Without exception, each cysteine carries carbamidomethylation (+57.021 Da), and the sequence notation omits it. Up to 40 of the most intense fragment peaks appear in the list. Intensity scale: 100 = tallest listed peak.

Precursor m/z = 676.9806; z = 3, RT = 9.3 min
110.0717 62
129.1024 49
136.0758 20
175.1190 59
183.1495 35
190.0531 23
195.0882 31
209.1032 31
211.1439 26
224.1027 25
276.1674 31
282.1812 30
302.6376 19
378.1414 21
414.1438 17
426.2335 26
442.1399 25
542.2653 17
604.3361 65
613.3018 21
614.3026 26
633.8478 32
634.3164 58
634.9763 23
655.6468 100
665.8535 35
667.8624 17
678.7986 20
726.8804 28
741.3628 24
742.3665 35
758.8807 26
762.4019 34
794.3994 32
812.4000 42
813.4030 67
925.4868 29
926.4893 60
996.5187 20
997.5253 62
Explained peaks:
| m/z | ion |
|---|---|
| 655.6468 | p-CH4SO 3+ |
| 110.0717 | immonium H |
| 175.1190 | y1 |
| 665.8535 | y11 2+ |
| 762.4019 | y14-CH4SO 2+ |
| 794.3994 | y14 2+ |
| 633.8478 | y11-CH4SO 2+ |
| 276.1674 | y2 |
| 726.8804 | y13-CH4SO 2+ |
| 758.8807 | y13 2+ |
| 442.1399 | b3 |
| 190.0531 | b1 |
| 378.1414 | b3-CH4SO |
| 414.1438 | a3 |
First choice: [Acetyl]-M[Oxidation]DHAADAHRTDLM[Oxidation]TITR (fairly high, 90%)
Modified residues: acetylation on the N-terminus, oxidation on M1 and oxidation on M13 | Theoretical neutral mass: 2027.9153 Da | Precursor mass error: +2.3 ppm | Matched intensity: 37% | Bond coverage: 6 of 16 | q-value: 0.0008 | Protein: Fructose-1,6-bisphosphatase, cytosolic (LOC100821589, I1HTQ8) | Residues: 1-17 | Neutral mass: 2027.920 Da
Further peaks fit a co-eluting peptide: GSPLALAQAHETR, 2+, precursor 675.86. Ions: b5 426.2335, y4 542.2653, y5 613.3018, y6 741.3628, y7 812.4000, y8 925.4868, y9 996.5187

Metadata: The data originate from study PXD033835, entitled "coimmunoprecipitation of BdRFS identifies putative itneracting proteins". organism=Brachypodium distachyon. Recorded for this sample: material: leaf; health: healthy; extract: co-immunoprecipitation eluate, in-gel trypsin digest. The proteins were cleaved with trypsin. The instrument was Q Exactive HF, and the fragmentation method was HCD.